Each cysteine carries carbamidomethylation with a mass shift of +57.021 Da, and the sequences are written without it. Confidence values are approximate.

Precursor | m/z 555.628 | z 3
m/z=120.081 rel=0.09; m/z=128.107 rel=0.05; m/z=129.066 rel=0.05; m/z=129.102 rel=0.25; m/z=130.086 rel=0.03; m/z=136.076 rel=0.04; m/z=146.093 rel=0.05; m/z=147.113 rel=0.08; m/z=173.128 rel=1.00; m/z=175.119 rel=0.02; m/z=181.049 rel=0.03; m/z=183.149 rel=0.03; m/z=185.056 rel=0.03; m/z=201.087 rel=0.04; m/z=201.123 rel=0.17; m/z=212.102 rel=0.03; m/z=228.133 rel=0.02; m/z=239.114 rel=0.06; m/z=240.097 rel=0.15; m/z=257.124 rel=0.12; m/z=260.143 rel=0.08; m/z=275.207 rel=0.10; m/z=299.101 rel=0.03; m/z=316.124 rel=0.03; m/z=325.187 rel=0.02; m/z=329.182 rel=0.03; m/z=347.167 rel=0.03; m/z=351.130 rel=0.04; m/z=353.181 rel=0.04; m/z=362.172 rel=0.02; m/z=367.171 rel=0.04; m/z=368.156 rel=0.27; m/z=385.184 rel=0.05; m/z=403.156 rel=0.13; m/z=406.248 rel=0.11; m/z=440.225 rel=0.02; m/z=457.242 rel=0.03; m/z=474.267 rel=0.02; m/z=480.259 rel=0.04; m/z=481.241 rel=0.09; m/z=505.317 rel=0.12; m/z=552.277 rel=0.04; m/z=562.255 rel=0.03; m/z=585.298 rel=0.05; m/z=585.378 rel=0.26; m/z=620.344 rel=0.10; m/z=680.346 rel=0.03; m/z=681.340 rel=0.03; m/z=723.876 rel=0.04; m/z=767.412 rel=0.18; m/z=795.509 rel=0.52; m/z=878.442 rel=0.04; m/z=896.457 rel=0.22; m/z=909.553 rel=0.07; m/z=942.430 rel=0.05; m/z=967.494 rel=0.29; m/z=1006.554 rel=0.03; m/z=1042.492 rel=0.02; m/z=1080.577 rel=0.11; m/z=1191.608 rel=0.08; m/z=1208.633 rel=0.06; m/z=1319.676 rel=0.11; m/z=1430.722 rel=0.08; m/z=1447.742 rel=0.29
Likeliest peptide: TVQQQLAEFDVMKK, 99%
PTMs: none
Elemental formula: C73H121N19O23S
Intensity explained: 57%
Bond coverage: 12 of 13
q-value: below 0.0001
Organism: Sordaria macrospora
Measured neutral mass: 1663.862 Da
Residues whose order the peaks leave open: T1-V2
Interpreted peaks: 120.081 imm F; 129.102 y1-H2O; 130.086 y1-NH3; 147.113 y1; 173.128 a2; 201.087 int. AE; 201.123 b2; 228.133 int. VQ; 257.124 int. QQ; 260.143 int. MK; 275.207 y2; 329.182 b3; 362.172 int. FDV; 385.184 int. QQQ; 406.248 y3; 457.242 b4; 505.317 y4; 585.298 b5; 620.344 y5; 723.876 y12-H2O^2; 767.412 y6; 878.442 y7-H2O; 896.457 y7; 967.494 y8; 1080.577 y9; 1191.608 y10-NH3; 1208.633 y10; 1319.676 y11-NH3

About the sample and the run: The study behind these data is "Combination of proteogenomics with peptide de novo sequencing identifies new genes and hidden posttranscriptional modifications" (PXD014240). The sample under study is from Sordaria macrospora. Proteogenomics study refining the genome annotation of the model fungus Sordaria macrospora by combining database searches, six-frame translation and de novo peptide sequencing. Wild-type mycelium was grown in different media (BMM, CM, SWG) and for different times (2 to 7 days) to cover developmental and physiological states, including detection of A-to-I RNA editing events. Cleaved with trypsin.